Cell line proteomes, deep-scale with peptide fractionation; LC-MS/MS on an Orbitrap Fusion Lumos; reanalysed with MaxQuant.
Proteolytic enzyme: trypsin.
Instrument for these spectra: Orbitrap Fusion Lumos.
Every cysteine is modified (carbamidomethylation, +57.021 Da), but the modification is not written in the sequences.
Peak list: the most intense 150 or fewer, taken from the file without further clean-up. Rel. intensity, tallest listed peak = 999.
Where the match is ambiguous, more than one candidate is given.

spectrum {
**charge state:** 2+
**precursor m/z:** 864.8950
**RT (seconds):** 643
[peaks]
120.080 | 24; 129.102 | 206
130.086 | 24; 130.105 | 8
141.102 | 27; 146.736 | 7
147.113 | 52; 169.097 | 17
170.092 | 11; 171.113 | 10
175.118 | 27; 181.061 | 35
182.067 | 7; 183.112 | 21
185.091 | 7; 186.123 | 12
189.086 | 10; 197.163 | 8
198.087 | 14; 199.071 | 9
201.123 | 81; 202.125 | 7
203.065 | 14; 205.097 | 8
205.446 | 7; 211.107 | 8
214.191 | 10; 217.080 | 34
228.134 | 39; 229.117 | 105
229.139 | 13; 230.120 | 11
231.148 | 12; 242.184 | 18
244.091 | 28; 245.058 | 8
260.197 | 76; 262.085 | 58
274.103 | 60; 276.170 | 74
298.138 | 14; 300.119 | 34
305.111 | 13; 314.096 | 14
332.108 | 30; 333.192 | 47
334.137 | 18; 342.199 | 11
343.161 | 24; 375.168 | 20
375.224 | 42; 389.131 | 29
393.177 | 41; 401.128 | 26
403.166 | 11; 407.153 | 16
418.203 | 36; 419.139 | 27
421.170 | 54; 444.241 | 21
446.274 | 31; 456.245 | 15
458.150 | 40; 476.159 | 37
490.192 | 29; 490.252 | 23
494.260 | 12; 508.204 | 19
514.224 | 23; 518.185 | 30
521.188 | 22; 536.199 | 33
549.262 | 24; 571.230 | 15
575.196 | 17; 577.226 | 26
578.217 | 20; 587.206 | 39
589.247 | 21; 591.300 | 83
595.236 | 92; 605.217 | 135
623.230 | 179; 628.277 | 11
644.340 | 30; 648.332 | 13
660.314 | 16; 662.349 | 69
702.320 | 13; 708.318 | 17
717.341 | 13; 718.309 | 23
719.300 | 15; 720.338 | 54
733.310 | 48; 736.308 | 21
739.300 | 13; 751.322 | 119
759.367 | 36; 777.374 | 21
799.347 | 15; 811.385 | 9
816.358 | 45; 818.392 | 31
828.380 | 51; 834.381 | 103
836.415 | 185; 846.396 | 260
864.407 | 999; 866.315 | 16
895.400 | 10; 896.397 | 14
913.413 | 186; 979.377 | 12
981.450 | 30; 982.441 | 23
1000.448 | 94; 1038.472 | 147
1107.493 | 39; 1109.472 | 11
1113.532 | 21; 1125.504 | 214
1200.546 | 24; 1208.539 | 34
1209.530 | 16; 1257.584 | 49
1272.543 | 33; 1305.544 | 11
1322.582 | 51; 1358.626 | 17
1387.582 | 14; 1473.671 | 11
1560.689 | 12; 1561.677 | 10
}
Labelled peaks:
  175.118 y_1 +R
  418.203 y_3 +QD
  719.300 y_5 +WD
  1000.448 y_8 +SPP
  1113.532 y_9 +L
  1200.546 y_10 +S
  1257.584 y_11 +G
  1358.626 y_12 +T
  1473.671 y_13 +D
  1560.689 y_14 +S
  169.097 b_2 +AP
  816.358 b_9
  913.413 b_10 +P
  799.347 y_6-NH3
  896.397 y_7-NH3
  895.400 b_10-H2O
  141.102 a_2
  228.134 a_3
  229.139 a_3 isotope
Assignment: APSDTGSLSPPWDQDR, probability 90%
Theoretical neutral mass: 1727.7751 Da; Precursor error: +0.2 ppm; Share of listed intensity explained: 11%; Bond coverage: 12 of 15; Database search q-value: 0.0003; Residues the ladder does not order: A1-P2, W12-D13, Q14-D15
Probable second peptide in the scan: IDINM(+15.99)SGFNETDDLK, 2+, precursor 864.39. Ions: y_1 147.113, b_2 229.117, y_2 260.197, b_3 342.199, y_3 375.224, b_4 456.245, y_5 591.300, y_6 720.338, y_7 834.381, y_8 981.450, y_9 1038.472, y_10 1125.504